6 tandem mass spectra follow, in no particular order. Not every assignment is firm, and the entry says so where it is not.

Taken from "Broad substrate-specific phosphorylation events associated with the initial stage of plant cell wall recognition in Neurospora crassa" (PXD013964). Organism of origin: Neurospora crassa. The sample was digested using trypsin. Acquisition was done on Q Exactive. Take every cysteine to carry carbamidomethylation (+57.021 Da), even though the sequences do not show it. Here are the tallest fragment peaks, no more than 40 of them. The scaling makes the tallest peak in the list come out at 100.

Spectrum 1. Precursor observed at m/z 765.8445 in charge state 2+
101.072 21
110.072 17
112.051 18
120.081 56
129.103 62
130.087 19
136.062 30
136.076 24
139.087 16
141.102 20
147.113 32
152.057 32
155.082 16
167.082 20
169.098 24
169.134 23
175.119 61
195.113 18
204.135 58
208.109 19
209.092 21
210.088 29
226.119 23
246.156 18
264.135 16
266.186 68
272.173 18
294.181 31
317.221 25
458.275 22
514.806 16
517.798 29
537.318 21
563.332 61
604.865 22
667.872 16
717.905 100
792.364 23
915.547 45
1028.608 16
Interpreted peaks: 147.113 [y1 +K] | 204.135 [y2 +G] | 317.221 [y3 +L] | 1028.608 [y10] | 514.806 [y10^2] | 563.332 [y11^2 +P] | 129.103 [y1-H2O] | 130.087 [y1-NH3]
Call: S[+79.9663]AS[+79.9663]PPTEATVLLGK (fairly high)
PTMs: phosphorylation on S1 and phosphorylation on S3
Intensity explained: 24%
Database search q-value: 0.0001

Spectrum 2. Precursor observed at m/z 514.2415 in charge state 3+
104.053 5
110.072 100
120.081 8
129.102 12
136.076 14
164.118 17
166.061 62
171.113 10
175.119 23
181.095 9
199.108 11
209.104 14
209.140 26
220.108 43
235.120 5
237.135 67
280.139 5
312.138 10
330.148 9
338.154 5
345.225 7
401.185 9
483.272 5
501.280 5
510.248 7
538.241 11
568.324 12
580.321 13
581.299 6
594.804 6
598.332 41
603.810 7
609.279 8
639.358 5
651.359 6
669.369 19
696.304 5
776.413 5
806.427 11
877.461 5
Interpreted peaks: 175.119 [y1 +R] | 345.225 [y3 +GL] | 696.304 [y6 +PS[+79.9663]S] | 237.135 [b2 +VH] | 501.280 [y5-H3PO4] | 598.332 [y6-H3PO4] | 669.369 [y7-H3PO4] | 806.427 [y8-H3PO4] | 877.461 [y9-H3PO4] | 603.810 [y12-H3PO4^2] | 209.140 [a2] | 171.113 [GL internal] | 199.108 [PT internal] | 209.104 [AH internal] | 235.120 [HP internal] | 280.139 [AHA internal] | 312.138 [PTM-H2O internal] | 330.148 [PTM internal] | 401.185 [PTMA internal] | 538.241 [PTMAH internal] | 609.279 [PTMAHA internal] | 104.053 [imm(M)] | 110.072 [imm(H)]
Call: VHPTMAHAPS[+79.9663]SGLR (low); else VHPTMAHAPSS[+79.9663]GLR (low)
Too few site-determining ions to place the modification firmly.

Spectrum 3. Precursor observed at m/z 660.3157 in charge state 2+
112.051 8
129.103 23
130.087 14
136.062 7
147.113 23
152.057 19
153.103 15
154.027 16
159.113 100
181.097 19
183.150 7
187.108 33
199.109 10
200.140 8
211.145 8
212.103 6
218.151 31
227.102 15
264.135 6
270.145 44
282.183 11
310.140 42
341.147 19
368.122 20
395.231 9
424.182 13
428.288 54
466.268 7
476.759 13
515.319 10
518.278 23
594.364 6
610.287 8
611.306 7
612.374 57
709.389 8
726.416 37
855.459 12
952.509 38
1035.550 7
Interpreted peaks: 147.113 [y1 +K] | 218.151 [y2 +A] | 428.288 [y4 +PL] | 515.319 [y5 +S] | 612.374 [y6 +P] | 726.416 [y7 +N] | 855.459 [y8 +E] | 952.509 [y9 +P] | 476.759 [y9^2] | 187.108 [b2 +SV] | 368.122 [b3 +T[+79.9663]] | 129.103 [y1-H2O] | 130.087 [y1-NH3] | 200.140 [y2-H2O] | 594.364 [y6-H2O] | 709.389 [y7-NH3] | 1035.550 [y10-H3PO4] | 518.278 [y10-H3PO4^2] | 270.145 [b3-H3PO4] | 610.287 [b6-H3PO4] | 159.113 [a2] | 183.150 [PL-CO internal] | 199.109 [PE-CO internal] | 211.145 [PL internal] | 212.103 [NP internal] | 227.102 [PE internal] | 282.183 [PLA internal] | 341.147 [PEN internal] | 395.231 [PSPL internal] | 466.268 [PSPLA internal]
Call: SVT[+79.9663]PENPSPLAK (high)
PTMs: phosphorylation on T3
Intensity explained: 81%
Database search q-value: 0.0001

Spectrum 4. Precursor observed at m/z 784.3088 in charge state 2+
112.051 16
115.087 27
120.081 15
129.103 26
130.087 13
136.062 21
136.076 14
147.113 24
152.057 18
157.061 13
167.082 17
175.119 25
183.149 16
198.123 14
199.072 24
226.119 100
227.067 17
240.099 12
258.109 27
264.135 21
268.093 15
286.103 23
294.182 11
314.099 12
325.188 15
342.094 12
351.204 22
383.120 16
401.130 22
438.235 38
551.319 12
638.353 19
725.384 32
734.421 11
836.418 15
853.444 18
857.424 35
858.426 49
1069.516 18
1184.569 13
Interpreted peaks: 147.113 [y1 +K] | 294.182 [y2 +F] | 351.204 [y3 +G] | 438.235 [y4 +S] | 551.319 [y5 +L] | 638.353 [y6 +S] | 725.384 [y7 +S] | 853.444 [y8 +Q] | 1069.516 [y10 +SE] | 129.103 [y1-H2O] | 130.087 [y1-NH3] | 836.418 [y8-NH3] | 157.061 [b2-H3PO4] | 286.103 [b3-H3PO4] | 401.130 [b4-H3PO4] | 120.081 [imm(F)]
Call: SS[+79.9663]EDSEQSSLSGFK (medium); else S[+79.9663]SEDSEQSSLSGFK (very low)
Too few site-determining ions to place the modification firmly.

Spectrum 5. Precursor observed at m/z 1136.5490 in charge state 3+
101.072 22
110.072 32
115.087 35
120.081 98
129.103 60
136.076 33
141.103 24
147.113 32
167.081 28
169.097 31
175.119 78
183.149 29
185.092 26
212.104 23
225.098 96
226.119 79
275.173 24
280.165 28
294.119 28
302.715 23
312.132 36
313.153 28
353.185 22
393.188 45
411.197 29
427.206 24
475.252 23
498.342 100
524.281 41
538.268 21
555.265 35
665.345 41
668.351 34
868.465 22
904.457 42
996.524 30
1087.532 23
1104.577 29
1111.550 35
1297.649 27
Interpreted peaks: 175.119 [y1 +R] | 427.206 [y3 +HD] | 555.265 [y4 +Q] | 668.351 [y5 +I] | 868.465 [y7 +TV] | 996.524 [y8 +Q] | 1111.550 [y9 +D] | 1297.649 [y11 +SV] | 225.098 [b2 +SH] | 312.132 [b3 +S] | 411.197 [b4 +V] | 524.281 [b5 +I] | 294.119 [b3-H2O] | 393.188 [b4-H2O] | 101.072 [imm(Q)] | 110.072 [imm(H)] | 136.076 [imm(Y)]
Call: SHSVISAGS[+79.9663]PTSTVLASGYDLSVDQTVIQHDR (low); else SHSVISAGSPTS[+79.9663]TVLASGYDLSVDQTVIQHDR (very low); else SHSVISAGSPTSTVLAS[+79.9663]GYDLSVDQTVIQHDR (very low); else SHSVISAGSPTST[+79.9663]VLASGYDLSVDQTVIQHDR (very low)
Too few site-determining ions to place the modification firmly.

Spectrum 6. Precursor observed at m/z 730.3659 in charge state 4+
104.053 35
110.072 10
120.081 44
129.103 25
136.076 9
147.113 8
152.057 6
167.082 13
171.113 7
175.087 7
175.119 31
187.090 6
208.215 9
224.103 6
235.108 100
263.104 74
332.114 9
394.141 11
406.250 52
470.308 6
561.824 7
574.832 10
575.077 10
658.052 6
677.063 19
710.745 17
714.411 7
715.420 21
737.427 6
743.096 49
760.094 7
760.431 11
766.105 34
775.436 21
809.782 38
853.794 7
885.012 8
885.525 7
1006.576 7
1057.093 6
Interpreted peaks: 175.119 [y1 +R] | 470.308 [y4 +PVV] | 406.250 [y7^2 +ANR] | 561.824 [y10^2 +PVD] | 715.420 [y13^2 +PPL] | 658.052 [y18^3] | 677.063 [y19^3 +G] | 710.745 [y20^3 +T] | 743.096 [y21^3 +P] | 263.104 [b2 +DF] | 394.141 [b3 +M] | 885.012 [y16-NH3^2] | 1006.576 [y19-NH3^2] | 1057.093 [y20-NH3^2] | 235.108 [a2] | 104.053 [imm(M)] | 120.081 [imm(F)]
Call: DFMMS[+79.9663]PTGSVISRPPLPVDANRPVVR (low); else DFMMSPTGS[+79.9663]VISRPPLPVDANRPVVR (very low); else DFMMSPTGSVIS[+79.9663]RPPLPVDANRPVVR (very low); else DFMMSPT[+79.9663]GSVISRPPLPVDANRPVVR (very low)
Too few site-determining ions to place the modification firmly.